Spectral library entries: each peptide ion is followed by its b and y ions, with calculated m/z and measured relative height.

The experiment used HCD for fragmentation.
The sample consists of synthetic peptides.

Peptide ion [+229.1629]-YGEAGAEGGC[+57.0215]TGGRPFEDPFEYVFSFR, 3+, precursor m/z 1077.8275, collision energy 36
175.119:90 (y1)
322.187:20 (y2)
393.234:90 (b1)
409.219:20 (y3)
450.255:40 (b2)
556.288:30 (y4)
579.298:130 (b3)
650.335:60 (b4)
655.356:20 (y5)
707.356:50 (b5)
776.854:160 (b14^2)
778.393:70 (b6)
818.420:100 (y6)
898.915:10 (b16^2)
907.436:110 (b7)
946.952:10 (y15^2)
947.462:30 (y7)
963.436:70 (b17^2)
964.457:30 (b8)
975.463:20 (y16^2)
1020.950:989 (b18^2)
1069.476:10 (b19^2)
1094.531:10 (y8)
1143.010:30 (b20^2)
1163.023:100 (y20^2)
1181.509:30 (b10)
1191.583:999 (y9)
1207.531:130 (b21^2)
1227.545:20 (y21^2)
1263.063:10 (y22^2)
1282.557:20 (b11)
1289.063:80 (b22^2)
1291.574:50 (y23^2)
1306.610:70 (y10)
1327.092:70 (y24^2)
1338.597:40 (b23^2)
1339.579:20 (b12)
1396.600:20 (b13)
1420.125:80 (y26^2)
1435.653:10 (y11)
1455.648:10 (b25^2)
1529.182:30 (b26^2)
1679.774:80 (y13)

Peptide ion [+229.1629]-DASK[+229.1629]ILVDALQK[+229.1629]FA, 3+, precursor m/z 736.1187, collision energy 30
345.197:90 (b1)
430.766:80 (b4^2)
487.308:230 (b5^2)
543.850:440 (b6^2)
593.384:360 (b7^2)
594.381:150 (y3)
650.897:999 (b8^2)
686.416:320 (b9^2)
722.440:250 (y4)
742.958:290 (b10^2)
806.987:160 (b11^2)
835.524:100 (y5)
906.561:320 (y6)
931.579:100 (y13^2)
1021.588:180 (y7)
1120.656:130 (y8)
1185.761:20 (b7)
1233.740:50 (y9)
1346.824:20 (y10)

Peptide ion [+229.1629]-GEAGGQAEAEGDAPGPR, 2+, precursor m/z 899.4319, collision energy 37
175.119:30 (y1)
272.172:30 (y2)
287.192:60 (b1)
329.193:20 (y3)
416.234:190 (b2)
426.246:160 (y4)
487.271:100 (b3)
497.283:999 (y5)
544.293:70 (b4)
601.314:60 (b5)
612.310:10 (y6)
669.331:120 (y7)
729.373:150 (b6)
798.374:20 (y8)
800.410:90 (b7)
869.411:100 (y9)
929.453:150 (b8)
998.454:30 (y10)
1000.490:70 (b9)
1069.491:50 (y11)
1129.532:80 (b10)
1186.554:20 (b11)
1197.549:20 (y12)
1254.571:30 (y13)
1301.581:350 (b12)
1311.592:70 (y14)
1372.618:70 (b13)
1382.630:80 (y15)
1511.672:20 (y16)

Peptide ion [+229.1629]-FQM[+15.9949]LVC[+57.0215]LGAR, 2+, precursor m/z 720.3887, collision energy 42
175.119:999 (y1)
246.156:60 (y2)
303.178:180 (y3)
377.239:879 (b1)
416.262:240 (y4)
505.297:609 (b2)
576.292:240 (y5)
652.333:200 (b3)
675.361:210 (y6)
765.417:110 (b4)
788.445:260 (y7)
864.485:70 (b5)

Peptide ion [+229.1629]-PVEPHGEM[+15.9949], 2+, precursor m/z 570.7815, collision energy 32
166.053:440 (y1)
295.096:50 (y2)
352.117:120 (y3)
395.226:380 (b5^2)
423.737:340 (b6^2)
426.291:130 (b2)
488.258:519 (b7^2)
489.176:40 (y4)
555.334:999 (b3)
586.229:210 (y5)
652.387:260 (b4)
789.446:380 (b5)
846.467:80 (b6)
975.510:50 (b7)

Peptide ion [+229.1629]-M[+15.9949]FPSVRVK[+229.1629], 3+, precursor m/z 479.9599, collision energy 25
238.176:60 (y2^2)
365.760:150 (y4^2)
376.276:999 (y1)
377.206:160 (b1)
409.276:70 (y5^2)
457.803:320 (y6^2)
475.344:889 (y2)
482.268:569 (b6^2)
524.274:420 (b2)
531.337:559 (y7^2)
708.359:370 (b4)
807.427:140 (b5)

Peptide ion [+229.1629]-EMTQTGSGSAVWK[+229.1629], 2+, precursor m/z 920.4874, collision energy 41
359.213:999 (b1)
376.276:689 (y1)
490.253:519 (b2)
562.355:639 (y2)
591.301:390 (b3)
661.423:150 (y3)
719.360:370 (b4)
732.461:80 (y4)
819.493:40 (y5)
820.407:140 (b5)
876.514:60 (y6)
877.429:110 (b6)
963.546:40 (y7)
964.461:90 (b7)
1020.568:80 (y8)
1021.482:100 (b8)
1108.514:210 (b9)
1121.615:60 (y9)
1179.551:130 (b10)
1249.674:20 (y10)
1278.620:50 (b11)

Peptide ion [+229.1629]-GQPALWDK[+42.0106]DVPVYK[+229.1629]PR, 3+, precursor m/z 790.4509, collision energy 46
175.119:190 (y1)
272.172:230 (y2)
287.192:380 (b1)
415.250:999 (b2)
494.811:140 (y6^2)
512.303:110 (b3)
544.345:30 (y7^2)
583.340:539 (b4)
629.430:40 (y3)
696.424:220 (b5)
792.493:50 (y4)
882.503:10 (b6)
891.561:30 (y5)
988.614:180 (y6)
997.530:50 (b7)
1087.682:80 (y7)
1202.709:10 (y8)
1282.663:20 (b9)
1372.815:20 (y9)